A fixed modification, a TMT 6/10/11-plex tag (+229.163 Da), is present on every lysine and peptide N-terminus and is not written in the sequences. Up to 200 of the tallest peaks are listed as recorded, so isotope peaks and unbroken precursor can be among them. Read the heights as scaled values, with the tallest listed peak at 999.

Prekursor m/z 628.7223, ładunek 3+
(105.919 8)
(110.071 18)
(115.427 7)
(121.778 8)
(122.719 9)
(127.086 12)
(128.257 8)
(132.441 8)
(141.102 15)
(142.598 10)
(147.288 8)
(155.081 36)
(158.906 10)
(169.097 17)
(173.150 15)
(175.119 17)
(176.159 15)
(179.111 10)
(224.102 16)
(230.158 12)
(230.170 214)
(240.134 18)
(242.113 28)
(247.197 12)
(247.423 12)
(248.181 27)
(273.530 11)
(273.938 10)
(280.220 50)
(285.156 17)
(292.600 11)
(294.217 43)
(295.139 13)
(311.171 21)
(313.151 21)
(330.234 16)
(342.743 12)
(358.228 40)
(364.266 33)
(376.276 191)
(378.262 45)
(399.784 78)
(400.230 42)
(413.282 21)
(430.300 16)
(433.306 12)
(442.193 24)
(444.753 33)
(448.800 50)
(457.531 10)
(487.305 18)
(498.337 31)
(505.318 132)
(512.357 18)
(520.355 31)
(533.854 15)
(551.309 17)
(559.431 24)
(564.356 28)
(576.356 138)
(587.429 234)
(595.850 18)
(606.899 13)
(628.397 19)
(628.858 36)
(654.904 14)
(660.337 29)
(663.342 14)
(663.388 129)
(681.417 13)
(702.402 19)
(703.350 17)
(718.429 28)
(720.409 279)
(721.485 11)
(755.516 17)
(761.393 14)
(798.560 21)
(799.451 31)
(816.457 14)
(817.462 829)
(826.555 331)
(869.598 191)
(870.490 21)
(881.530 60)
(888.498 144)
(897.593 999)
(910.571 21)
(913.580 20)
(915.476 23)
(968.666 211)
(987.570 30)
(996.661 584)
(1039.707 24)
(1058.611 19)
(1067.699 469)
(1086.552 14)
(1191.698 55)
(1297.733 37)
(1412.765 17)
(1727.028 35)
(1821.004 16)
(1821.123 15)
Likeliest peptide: KPAAAVAPGSAEK
Confidence in the match: 0.99
PTMs: only the fixed ones | Formula: C76[13C]12H149N18[15N]3O23 | Theoretical neutral mass: 1883.1449 Da | Bonds covered: 12 of 12 | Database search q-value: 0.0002 | Protein: Serpin H1 (SERPINH1, C7C419) | Position in protein: 23-35 | Species: Canis lupus | Neutral mass: 1883.145 Da
Peaks accounted for: 897.59: b5, 817.46: y6, 996.66: b6, 1067.70: b7, 826.56: b4, 720.41: y5, 587.43: b1, 230.17: tag ion, 968.67: a6, 376.28: y1, 869.60: a5, 888.50: y7, 576.36: y3, 505.32: y2, 663.39: y4, 378.26: b3++, 294.22: b1++, 400.23: y6-H2O++, 1297.73: y12, 155.08: int(PG), 444.75: y7++, 799.45: y6-H2O, 987.57: y8, 242.11: int(PGS), 559.43: a1, 1039.71: a7, 442.19: int(PGSAE), 798.56: a4, 311.17: int(PAAA), 313.15: int(APGS), 870.49: y7-H2O, 702.40: y5-H2O, 1058.61: y9, 240.13: int(PAA), 487.31: y2-H2O, 755.52: b3, 169.10: int(PA), 224.10: int(PGS-H2O), 141.10: int(PA-CO), 654.90: b10++, 681.42: b11-H2O++, 127.09: int(PG-CO), 342.74: b2++

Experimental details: The biological material was derived from Canis lupus familiaris. Conditions of this sample: strain: MDCK-II. enzyme=trypsin. Instrument: Orbitrap Fusion Lumos.